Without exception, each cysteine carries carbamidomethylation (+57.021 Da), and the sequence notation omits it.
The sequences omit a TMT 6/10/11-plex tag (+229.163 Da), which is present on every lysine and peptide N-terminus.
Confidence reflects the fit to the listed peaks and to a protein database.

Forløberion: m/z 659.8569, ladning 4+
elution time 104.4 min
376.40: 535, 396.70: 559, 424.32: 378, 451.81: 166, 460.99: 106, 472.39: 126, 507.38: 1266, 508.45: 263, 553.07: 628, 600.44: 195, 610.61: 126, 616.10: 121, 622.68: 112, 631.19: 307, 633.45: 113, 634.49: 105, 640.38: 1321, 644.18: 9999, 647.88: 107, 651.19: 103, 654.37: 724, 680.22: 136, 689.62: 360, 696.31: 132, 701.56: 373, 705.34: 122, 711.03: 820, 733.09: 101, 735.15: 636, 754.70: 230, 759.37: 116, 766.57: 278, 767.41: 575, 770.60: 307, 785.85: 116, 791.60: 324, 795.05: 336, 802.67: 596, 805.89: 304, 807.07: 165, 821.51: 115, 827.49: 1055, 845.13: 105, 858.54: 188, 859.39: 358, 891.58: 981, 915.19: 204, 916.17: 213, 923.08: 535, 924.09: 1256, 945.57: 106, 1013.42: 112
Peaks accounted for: y(1) +K 376.40 | y(2) +M 507.38 | y(3) +F 654.37 | y(4) +H 791.60 | y(7)^2+ +AIE 553.07 | b(10)^2+ 802.67 | b(14)^3+ 711.03 | b(5)-17 827.49 | y(2) M+1 508.45
Putative IDs:
1) LEQM[Oxidation]PSKEDAIEHFMK (confidence 99%)
Molecular formula: C108[13C]12H193N24[15N]3O34S2
Calculated monoisotopic mass: 2635.3958 Da
Bonds covered: 6 of 15
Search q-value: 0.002
Source protein: Poly [ADP-ribose] polymerase 1 (PARP1, P09874)
Organism: Homo sapiens
Observed mass: 2635.398 Da
Residues the ladder does not order: L1-D9, I11-E12

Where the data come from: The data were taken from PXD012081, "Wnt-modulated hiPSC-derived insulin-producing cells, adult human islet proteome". The sample was prepared from Homo sapiens. Sample conditions: run type: fraction series; material: hiPSC-derived pancreatic endocrine cells and adult pancreatic islets (mixed in TMT pool); extract: basic pH reversed-phase peptide fraction. Proteins were proteolysed with trypsin. Acquisition details: instrument Orbitrap Fusion, fragmentation CID. The fragment scans are low resolution (about ±0.5 m/z).